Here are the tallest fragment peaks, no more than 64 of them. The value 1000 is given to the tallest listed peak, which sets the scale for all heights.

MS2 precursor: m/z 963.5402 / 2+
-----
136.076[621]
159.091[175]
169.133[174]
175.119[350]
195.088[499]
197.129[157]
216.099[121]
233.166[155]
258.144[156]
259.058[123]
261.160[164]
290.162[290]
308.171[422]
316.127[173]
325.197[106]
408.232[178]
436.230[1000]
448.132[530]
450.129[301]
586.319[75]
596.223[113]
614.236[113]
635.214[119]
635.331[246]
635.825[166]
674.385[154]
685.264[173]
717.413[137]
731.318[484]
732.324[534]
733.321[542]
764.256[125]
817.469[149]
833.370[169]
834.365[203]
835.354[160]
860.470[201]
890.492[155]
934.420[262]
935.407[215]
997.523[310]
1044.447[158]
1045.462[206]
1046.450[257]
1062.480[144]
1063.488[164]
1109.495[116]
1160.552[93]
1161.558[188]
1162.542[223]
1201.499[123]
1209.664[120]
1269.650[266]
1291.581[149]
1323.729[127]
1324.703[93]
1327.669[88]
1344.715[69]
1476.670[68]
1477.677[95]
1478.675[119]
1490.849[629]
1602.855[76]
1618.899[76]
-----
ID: HGLQPALLVHWAQSLQK, probability 99%
Theoretical neutral mass: 1925.0636 Da; Backbone bonds with an ion: 9 of 16; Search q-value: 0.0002; Protein match: E3 SUMO-protein ligase RanBP2 (Ranbp2, Q9ERU9); Position in protein: 568-584; Species: Mus musculus
Explained peaks: 674.385 y6 | 860.470 y7 | 997.523 y8 | 1209.664 y10 | 1490.849 y13 | 1618.899 y14 | 195.088 b2 | 308.171 b3 | 436.230 b4 | 717.413 b7 | 1323.729 b12 | 890.492 b16++ | 258.144 y2-NH3 | 290.162 b3-H2O | 586.319 b6-H2O | 408.232 a4 | 159.091 imm W

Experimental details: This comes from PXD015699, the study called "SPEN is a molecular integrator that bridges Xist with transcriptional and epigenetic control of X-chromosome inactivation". The sample under study is from Mus musculus. Conditions of this sample: material: nuclear extract; extract: GFP-trap immunoprecipitate. Proteolysis: trypsin. Peptides were fragmented with HCD and the spectra were recorded on Q Exactive HF-X.